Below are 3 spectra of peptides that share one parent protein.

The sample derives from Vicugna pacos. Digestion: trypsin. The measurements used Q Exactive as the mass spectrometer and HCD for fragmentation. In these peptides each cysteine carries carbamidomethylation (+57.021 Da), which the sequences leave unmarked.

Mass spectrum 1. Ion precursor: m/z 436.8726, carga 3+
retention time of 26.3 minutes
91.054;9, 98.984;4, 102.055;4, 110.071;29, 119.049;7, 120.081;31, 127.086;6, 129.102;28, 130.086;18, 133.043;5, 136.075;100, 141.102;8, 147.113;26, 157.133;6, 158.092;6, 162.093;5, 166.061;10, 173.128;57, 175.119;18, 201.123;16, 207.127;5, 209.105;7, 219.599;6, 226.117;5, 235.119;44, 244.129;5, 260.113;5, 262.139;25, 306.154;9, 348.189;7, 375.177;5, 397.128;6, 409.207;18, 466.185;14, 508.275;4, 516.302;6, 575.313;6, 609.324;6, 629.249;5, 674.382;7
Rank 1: PHACYATVFDK
Match confidence: 0.99
Assignments: H immonium at 110.071 | F immonium at 120.081 | y1-H2O at 129.102 | y1-NH3 at 130.086 | C(cam) immonium at 133.043 | Y immonium at 136.075 | y1 at 147.113 | int(TV-CO) at 173.128 | int(TV) at 201.123 | b2 at 235.119 | y2-H2O at 244.129 | y2 at 262.139 | b3 at 306.154 | int(TVF) at 348.189 | y3 at 409.207 | b4 at 466.185 | y4 at 508.275 | y5 at 609.324 | b5 at 629.249

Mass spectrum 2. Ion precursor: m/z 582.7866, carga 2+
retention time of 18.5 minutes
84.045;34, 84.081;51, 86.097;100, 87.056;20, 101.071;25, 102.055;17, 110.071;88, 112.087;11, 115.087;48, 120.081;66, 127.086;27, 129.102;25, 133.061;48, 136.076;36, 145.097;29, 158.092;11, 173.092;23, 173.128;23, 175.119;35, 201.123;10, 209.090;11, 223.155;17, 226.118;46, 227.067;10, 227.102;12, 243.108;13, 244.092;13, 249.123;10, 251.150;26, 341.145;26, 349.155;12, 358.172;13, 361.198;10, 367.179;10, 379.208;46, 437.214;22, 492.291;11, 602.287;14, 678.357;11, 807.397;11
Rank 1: LQHLADEPQN
Match confidence: 0.99
Assignments: E-H2O immonium at 84.045 | L/I immonium at 86.097 | N immonium at 87.056 | Q immonium at 101.071 | E immonium at 102.055 | H immonium at 110.071 | y1 at 133.061 | y2-H2O at 243.108 | y2-NH3 at 244.092 | y3-NH3 at 341.145 | y3 at 358.172 | b3-H2O at 361.198 | b3 at 379.208 | int(HLAD) at 437.214 | b4 at 492.291 | b6 at 678.357 | b7 at 807.397

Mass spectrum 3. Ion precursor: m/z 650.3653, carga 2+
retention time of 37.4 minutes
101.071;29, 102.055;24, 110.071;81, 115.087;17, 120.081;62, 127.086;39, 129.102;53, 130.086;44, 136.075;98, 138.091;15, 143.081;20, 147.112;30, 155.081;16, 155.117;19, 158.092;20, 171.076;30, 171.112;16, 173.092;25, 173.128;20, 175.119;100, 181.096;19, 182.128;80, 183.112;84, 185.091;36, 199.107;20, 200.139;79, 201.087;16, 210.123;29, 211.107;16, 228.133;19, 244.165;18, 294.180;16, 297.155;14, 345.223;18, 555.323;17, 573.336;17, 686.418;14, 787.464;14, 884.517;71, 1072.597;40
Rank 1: QVSTPTLVEVAR
Match confidence: 0.99
Assignments: a1 at 101.071 | E immonium at 102.055 | y1-NH3 at 158.092 | y1 at 175.119 | a2 at 200.139 | b2-H2O at 210.123 | b2-NH3 at 211.107 | b2 at 228.133 | b3-H2O at 297.155 | y3 at 345.223 | y5-H2O at 555.323 | y5 at 573.336 | y6 at 686.418 | y7 at 787.464 | y8 at 884.517 | y10 at 1072.597

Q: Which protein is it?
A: Albumin (ALB, A0A6I9IHM8).

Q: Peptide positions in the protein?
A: PHACYATVFDK (389-399), LQHLADEPQN (400-409), QVSTPTLVEVAR (440-451).

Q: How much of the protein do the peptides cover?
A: Coverage 5% (33/607 residues).